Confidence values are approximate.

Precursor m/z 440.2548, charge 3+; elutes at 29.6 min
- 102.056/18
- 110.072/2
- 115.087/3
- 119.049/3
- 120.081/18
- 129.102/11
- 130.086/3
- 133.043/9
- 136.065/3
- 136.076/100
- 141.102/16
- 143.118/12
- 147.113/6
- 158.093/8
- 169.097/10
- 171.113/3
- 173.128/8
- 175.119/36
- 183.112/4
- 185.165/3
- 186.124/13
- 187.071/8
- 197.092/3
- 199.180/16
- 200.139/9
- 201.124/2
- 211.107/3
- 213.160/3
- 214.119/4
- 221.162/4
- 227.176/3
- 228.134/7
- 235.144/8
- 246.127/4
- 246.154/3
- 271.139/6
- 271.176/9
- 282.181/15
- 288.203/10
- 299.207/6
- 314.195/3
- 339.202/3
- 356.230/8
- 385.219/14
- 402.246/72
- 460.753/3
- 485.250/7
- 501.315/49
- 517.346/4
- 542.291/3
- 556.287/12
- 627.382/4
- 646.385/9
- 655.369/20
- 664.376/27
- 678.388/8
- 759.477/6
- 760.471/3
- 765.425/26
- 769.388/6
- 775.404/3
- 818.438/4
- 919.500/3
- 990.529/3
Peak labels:
m/z 136.076: imm(Y)
m/z 402.246: y3
m/z 501.315: y4
m/z 175.119: y1
m/z 664.376: y5
m/z 102.056: imm(E)
m/z 141.102: b2-H2O^2
m/z 282.181: b2-NH3
m/z 385.219: y3-NH3
m/z 186.124: internal KG
m/z 143.118: a1
m/z 288.203: y2
m/z 200.139: internal NI-CO
m/z 271.176: y2-NH3
m/z 356.230: b3
m/z 158.093: y1-NH3
m/z 187.071: internal GE
m/z 228.134: internal NI
m/z 299.207: b2
m/z 214.119: internal VN
m/z 818.438: b7
m/z 339.202: b3-NH3
m/z 775.404: y6-H2O
m/z 171.113: b1
First choice: (+57.02)-LKGIGEYVNIR
Match probability: 0.80
Also possible: LK(+57.02)GIGEYVNIR (prob. 0.05)
The peaks do not settle the modification site.
From protein: Pre-mRNA-splicing factor ATP-dependent RNA helicase PRP16 (DHX38, Q92620)
Protein's organism: Homo sapiens

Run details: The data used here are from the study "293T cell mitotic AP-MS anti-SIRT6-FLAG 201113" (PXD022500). The sample comes from Homo sapiens. Conditions of this sample: strain: HEK293T; material: cells; treatment: paclitaxel (mitotic arrest); time: mitosis; medium: DMEM with 10% fetal bovine serum; extract: anti-FLAG immunoprecipitation, in-gel digest. Proteins were subjected to digestion with trypsin. Acquisition details: instrument Q Exactive HF, fragmentation HCD.